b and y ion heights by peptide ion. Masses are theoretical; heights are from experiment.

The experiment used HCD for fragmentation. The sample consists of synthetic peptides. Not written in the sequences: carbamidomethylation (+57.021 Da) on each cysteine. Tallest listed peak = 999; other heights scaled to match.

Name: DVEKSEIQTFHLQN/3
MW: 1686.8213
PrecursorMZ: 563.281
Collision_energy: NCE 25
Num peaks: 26
133.061 836 y1+
215.103 582 b2+
261.119 83 y2+
344.145 73 b3+
344.661 49 b6++
374.203 57 y3+
380.193 61 y6++
401.203 78 b7++
444.222 107 y7++
465.232 145 b8++
472.240 39 b4+
511.262 146 y4+
515.756 69 b9++
657.820 191 b11++
658.331 357 y5+
672.849 94 y11++
688.315 917 b6+
714.362 266 b12++
737.370 999 y12++
759.378 886 y6+
778.391 919 b13++
801.399 457 b7+
887.437 247 y7+
929.457 88 b8+
1000.521 29 y8+
1216.596 30 y10+

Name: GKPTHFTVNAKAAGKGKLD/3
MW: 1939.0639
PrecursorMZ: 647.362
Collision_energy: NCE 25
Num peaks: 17
134.045 121 y1+
186.124 394 b2+
247.129 100 y2+
380.222 71 y8++
536.809 51 y11++
591.325 134 b11++
617.362 59 y6+
626.844 85 b12++
636.867 49 y13++
662.362 110 b13++
688.399 74 y7+
710.401 143 y14++
754.920 87 b15++
759.436 188 y8+
778.931 235 y15++
829.455 74 y16++
877.981 999 y17++

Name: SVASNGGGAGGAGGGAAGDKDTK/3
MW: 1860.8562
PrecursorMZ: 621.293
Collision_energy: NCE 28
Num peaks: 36
147.113 9 y1+
187.108 460 b2+
246.145 5 y4++
248.160 164 y2+
258.145 178 b3+
345.177 51 b4+
363.187 10 y3+
367.688 7 y7++
431.717 7 y9++
459.220 18 b5+
460.228 16 y10++
488.738 28 y11++
491.282 19 y4+
516.241 11 b6+
524.257 16 y12++
552.768 22 y13++
581.278 128 y14++
616.797 58 y15++
645.308 113 y16++
663.331 28 y6+
673.818 217 y17++
701.321 6 b9+
702.329 461 y18++
734.368 22 y7+
750.345 8 b20++
759.351 331 y19++
802.867 500 y20++
805.405 10 y8+
807.859 21 b21++
838.385 999 y21++
862.427 14 y9+
919.448 13 y10+
976.469 38 y11+
1047.506 8 y12+
1104.528 14 y13+
1161.549 19 y14+

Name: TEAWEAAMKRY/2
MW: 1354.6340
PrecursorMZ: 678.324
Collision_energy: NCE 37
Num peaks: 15
182.081 99 y1+
231.098 999 b2+
302.135 396 b3+
338.182 108 y2+
434.721 24 y7++
466.277 109 y3+
488.214 22 b4+
527.761 46 y8++
563.279 32 y9++
597.318 162 y4+
668.355 323 y5+
739.392 821 y6+
868.435 929 y7+
1054.514 409 y8+
1125.551 416 y9+

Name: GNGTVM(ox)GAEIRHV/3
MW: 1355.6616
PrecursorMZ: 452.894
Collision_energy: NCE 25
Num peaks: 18
118.086 63 y1+
172.072 193 b2+
229.093 37 b3+
255.145 47 y2+
262.669 50 y4++
327.190 23 y5++
330.141 15 b4+
391.219 180 y7++
411.246 67 y3+
464.737 692 y8++
514.271 999 y9++
524.330 84 y4+
593.306 725 y11++
620.299 128 b12++
653.373 131 y5+
724.410 23 y6+
781.432 200 y7+
928.467 54 y8+

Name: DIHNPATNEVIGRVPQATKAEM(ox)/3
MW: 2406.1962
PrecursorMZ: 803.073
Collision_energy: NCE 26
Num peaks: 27
166.053 99 y1+
229.118 47 b2+
295.096 39 y2+
366.133 32 y3+
366.177 385 b3+
446.216 29 y8++
480.220 477 b4+
494.228 29 y4+
595.276 25 y5+
602.311 35 y11++
666.313 19 y6+
708.387 39 y13++
709.363 44 b13++
758.897 87 b14++
794.371 103 y7+
829.930 28 y15++
871.453 25 b16++
880.454 41 y16++
891.424 84 y8+
906.971 20 b17++
915.973 47 y17++
957.495 40 b18++
964.499 999 y18++
1021.520 450 y19++
1021.543 450 b19++
1057.061 23 b20++
1090.050 42 y20++

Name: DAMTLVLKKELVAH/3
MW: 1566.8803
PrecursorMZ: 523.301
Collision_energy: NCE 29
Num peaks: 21
156.077 648 y1+
187.071 352 b2+
227.114 162 y2+
318.112 82 b3+
326.182 44 y3+
348.706 34 y6++
412.753 53 y7++
419.159 56 b4+
439.266 37 y4+
469.295 137 y8++
518.829 325 y9++
532.244 19 b5+
568.309 65 y5+
575.371 377 y10++
625.895 999 y11++
691.415 992 y12++
696.404 101 y6+
726.934 69 y13++
824.499 97 y7+
937.583 91 y8+
1036.651 25 y9+

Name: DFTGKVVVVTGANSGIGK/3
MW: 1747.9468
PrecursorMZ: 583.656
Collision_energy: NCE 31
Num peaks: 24
147.113 269 y1+
159.113 29 y3++
204.134 214 y2+
263.103 147 b2+
317.218 95 y3+
364.150 26 b3+
374.240 114 y4+
402.714 169 y9++
423.740 33 b8++
461.272 204 y5+
549.267 89 b5+
551.317 25 y12++
575.315 308 y6+
646.352 343 y7+
648.335 352 b6+
703.373 990 y8+
743.933 28 y16++
747.404 653 b7+
804.421 999 y9+
846.472 857 b8+
903.489 233 y10+
945.540 175 b9+
1002.558 76 y11+
1101.626 31 y12+

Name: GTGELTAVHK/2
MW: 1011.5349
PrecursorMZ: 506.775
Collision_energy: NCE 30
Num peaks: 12
147.113 999 y1+
159.076 879 b2+
216.098 238 b3+
284.172 296 y2+
345.140 185 b4+
427.740 424 y8++
454.277 165 y4+
458.225 394 b5+
478.264 361 y9++
555.325 654 y5+
668.409 398 y6+
854.473 402 y8+

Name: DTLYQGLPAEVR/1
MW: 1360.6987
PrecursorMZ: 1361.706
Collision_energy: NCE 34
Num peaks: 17
175.119 646 y1+
217.082 31 b2+
274.187 999 y2+
330.166 160 b3+
403.230 62 y3+
474.267 18 y4+
493.229 93 b4+
571.320 343 y5+
621.288 40 b5+
678.309 253 b6+
684.404 71 y6+
741.425 130 y7+
791.393 109 b7+
869.484 81 y8+
1032.547 38 y9+
1145.631 53 y10+
1246.679 976 y11+

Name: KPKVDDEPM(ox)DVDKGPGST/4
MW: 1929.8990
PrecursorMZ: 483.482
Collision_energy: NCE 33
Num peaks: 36
120.066 897 y1+
207.098 160 y2+
226.155 250 b2+
227.163 32 b4++
284.676 24 b5++
342.190 109 b6++
352.839 124 b9+++
354.250 41 b3+
361.172 221 y4+
380.695 19 y8++
391.182 90 b10+++
406.711 609 b7++
418.193 284 y5+
438.209 36 y9++
453.318 57 b4+
455.237 976 b8++
524.252 86 b14+++
528.755 342 b9++
546.288 177 y6+
556.603 16 b15+++
560.253 45 y11++
569.258 31 y16+++
575.610 23 b16+++
586.269 681 b10++
635.803 39 b11++
661.315 999 y7+
683.372 136 b6+
693.316 35 b12++
757.364 17 b13++
760.384 64 y8+
785.875 15 b14++
812.415 417 b7+
834.401 18 b15++
862.912 12 b16++
875.411 64 y9+
909.468 10 b8+

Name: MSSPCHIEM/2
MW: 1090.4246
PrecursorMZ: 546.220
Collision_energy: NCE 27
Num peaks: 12
150.058 359 y1+
219.080 501 b2+
279.101 86 y2+
393.667 204 y6++
437.183 258 y7++
471.694 118 b8++
529.244 208 y4+
689.275 85 y5+
786.327 999 y6+
873.359 750 y7+
942.381 249 b8+
960.391 721 y8+

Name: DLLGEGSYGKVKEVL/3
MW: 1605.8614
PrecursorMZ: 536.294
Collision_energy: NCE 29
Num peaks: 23
132.102 137 y1+
229.118 557 b2+
231.170 87 y2+
342.202 78 b3+
360.213 24 y3+
399.224 18 b4+
468.282 19 y8++
488.308 40 y4+
511.798 28 y9++
528.266 10 b5+
540.308 167 y10++
587.376 24 y5+
604.830 121 y11++
624.335 263 b12++
633.340 999 y12++
689.882 834 y13++
715.471 18 y6+
738.391 16 b14++
772.493 124 y7+
935.556 39 y8+
1022.588 13 y9+
1079.609 33 y10+
1265.674 8 y12+

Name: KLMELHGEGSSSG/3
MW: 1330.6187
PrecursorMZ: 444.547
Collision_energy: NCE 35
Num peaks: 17
163.071 999 y2+
242.186 133 b2+
250.103 27 y3+
373.227 59 b3+
376.710 154 b6++
405.221 200 b7++
469.742 362 b8++
498.253 602 b9++
502.269 78 b4+
541.769 288 b10++
585.285 69 b11++
615.353 118 b5+
752.412 181 b6+
809.434 35 b7+
938.476 29 b8+
995.498 41 b9+
1082.530 22 b10+